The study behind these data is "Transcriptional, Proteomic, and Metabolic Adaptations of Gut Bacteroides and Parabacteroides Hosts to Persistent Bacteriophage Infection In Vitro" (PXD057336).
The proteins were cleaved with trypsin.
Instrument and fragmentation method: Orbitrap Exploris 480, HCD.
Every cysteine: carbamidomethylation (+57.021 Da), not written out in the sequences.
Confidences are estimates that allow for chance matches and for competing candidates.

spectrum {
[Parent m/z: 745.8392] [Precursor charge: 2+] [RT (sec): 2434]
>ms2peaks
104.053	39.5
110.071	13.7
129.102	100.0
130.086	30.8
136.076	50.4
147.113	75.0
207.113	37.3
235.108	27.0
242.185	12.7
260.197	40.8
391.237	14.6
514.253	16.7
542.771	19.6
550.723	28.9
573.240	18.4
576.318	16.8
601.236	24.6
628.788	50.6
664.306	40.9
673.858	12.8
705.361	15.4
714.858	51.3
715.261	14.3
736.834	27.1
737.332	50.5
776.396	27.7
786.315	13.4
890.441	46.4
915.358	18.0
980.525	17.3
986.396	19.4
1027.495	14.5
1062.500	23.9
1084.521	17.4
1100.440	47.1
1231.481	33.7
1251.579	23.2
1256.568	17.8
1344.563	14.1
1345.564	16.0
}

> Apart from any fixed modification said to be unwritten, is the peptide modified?
None.

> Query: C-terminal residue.
Lysine, symbol K.

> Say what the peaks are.
y1+ at 147.11; y2+ at 260.20; y3+ at 391.24; y5+ at 576.32; y6+ at 705.36; y7+ at 776.40; y8+ at 890.44; y9+ at 1027.50; y9++ at 514.25; y10+ at 1084.52; y12+ at 1256.57; y12++ at 628.79; y13++ at 664.31; b2+ at 235.11; b6+ at 601.24; b8+ at 786.32; b9+ at 915.36; b10+ at 986.40; b11+ at 1100.44; b11++ at 550.72; b12+ at 1231.48; b13+ at 1344.56; y1-H2O+ at 129.10; y1-NH3+ at 130.09; y2-H2O+ at 242.19; a2+ at 207.11; a6+ at 573.24; parent-H2O++ at 736.83; Imm-M at 104.05; Imm-H at 110.07; Imm-Y at 136.08; b13+ isotope at 1345.56

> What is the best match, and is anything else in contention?
* YAGDGHNAEANMLK (confident)

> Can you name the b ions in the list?
b2, b6, b8, b9, b10, b11, b12 and b13.